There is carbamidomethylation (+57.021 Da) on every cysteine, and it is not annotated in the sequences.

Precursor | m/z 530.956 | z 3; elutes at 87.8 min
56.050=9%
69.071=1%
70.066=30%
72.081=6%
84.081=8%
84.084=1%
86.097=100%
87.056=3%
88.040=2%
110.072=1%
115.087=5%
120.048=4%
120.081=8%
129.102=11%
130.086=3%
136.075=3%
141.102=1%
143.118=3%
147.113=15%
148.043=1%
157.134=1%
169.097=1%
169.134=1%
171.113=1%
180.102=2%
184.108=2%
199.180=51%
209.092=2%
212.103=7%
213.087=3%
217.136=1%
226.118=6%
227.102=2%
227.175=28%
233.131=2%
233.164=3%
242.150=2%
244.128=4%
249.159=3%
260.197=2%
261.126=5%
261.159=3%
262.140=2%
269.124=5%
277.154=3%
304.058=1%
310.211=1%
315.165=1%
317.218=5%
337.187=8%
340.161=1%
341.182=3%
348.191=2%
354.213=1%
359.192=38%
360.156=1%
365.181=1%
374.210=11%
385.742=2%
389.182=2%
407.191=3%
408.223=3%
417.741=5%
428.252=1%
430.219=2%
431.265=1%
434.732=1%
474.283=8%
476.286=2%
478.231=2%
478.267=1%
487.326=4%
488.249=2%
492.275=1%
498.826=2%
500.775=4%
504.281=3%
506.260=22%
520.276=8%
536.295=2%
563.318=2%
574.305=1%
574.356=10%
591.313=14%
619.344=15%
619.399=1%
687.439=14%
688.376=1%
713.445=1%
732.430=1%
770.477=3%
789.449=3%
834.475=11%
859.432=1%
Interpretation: DKYLAPNGLLFPDK
Chance of being right: 99%
Competing matches: none in contention
Modifications: none
Chemical formula: C75H115N17O21
Calculated monoisotopic mass: 1589.8453 Da
Intensity explained: 62%
Bonds covered: 11 of 13
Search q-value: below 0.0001
Order not shown by the fragments: D1-K2, P6-N7
Peak labels: 70.066 imm(P); 84.081 imm(K-NH3); 86.097 imm(L/I); 87.056 imm(N); 88.040 a1; 120.081 imm(F); 129.102 y1-H2O; 130.086 y1-NH3; 136.075 imm(Y); 141.102 internal-AP-CO; 143.118 internal-GL-CO; 147.113 y1; 169.097 internal-AP; 171.113 internal-GL; 180.102 y3 2+; 184.108 internal-PN-CO; 212.103 internal-PN; 213.087 internal-PD; 226.118 b2-H2O; 227.102 b2-NH3; 233.164 internal-LF-CO; 244.128 b2; 249.159 internal-YL-CO; 261.159 internal-LF; 262.140 y2; 269.124 internal-PNG; 277.154 internal-YL; 340.161 internal-APNG; 341.182 y3-H2O; 348.191 internal-YLA; 359.192 y3; 360.156 internal-FPD; 389.182 b3-H2O; 407.191 b3; 430.219 b8 2+; 431.265 internal-GLLF; 476.286 internal-KYLA; 488.249 y4-H2O; 500.775 y9 2+; 506.260 y4; 520.276 b4; 536.295 y10 2+; 563.318 a5; 591.313 b5; 619.344 y5; 732.430 y6; 789.449 y7; 859.432 b8
Likely co-fragmented peptide: ILM[+15.9949]LSGIGIK, 2+, precursor 530.83. Ions: 227.175 b2; 260.197 y2; 317.218 y3; 374.210 b3; 487.326 y5; 574.356 y6; 687.439 y7; 834.475 y8

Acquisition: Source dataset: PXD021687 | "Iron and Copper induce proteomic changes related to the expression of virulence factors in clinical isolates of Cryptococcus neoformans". This one is from Cryptococcus neoformans VNI. Recorded for this sample: strain: clinical isolate 2807 (VNI); material: cytoplasmic protein extract of yeast cells; medium: minimal medium. Digestion protease: trypsin. The experiment used Q Exactive HF as its mass spectrometer.